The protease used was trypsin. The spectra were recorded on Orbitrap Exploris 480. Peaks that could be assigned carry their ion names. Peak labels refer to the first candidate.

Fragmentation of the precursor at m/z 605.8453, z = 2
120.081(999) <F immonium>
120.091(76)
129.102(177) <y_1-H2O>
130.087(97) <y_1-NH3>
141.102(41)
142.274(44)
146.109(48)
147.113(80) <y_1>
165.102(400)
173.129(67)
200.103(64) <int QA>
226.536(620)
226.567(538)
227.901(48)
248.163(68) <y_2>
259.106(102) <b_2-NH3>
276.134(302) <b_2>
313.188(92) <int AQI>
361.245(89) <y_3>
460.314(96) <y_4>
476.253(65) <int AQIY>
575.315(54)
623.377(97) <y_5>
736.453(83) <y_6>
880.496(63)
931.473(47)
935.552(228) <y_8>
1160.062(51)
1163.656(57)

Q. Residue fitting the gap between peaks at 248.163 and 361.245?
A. For a gap of 113.082, the match is leucine or isoleucine (L/I), with residue mass 113.084.

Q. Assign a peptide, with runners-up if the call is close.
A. FQAQIYVLTK (prob. 0.99)

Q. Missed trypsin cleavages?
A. It has none.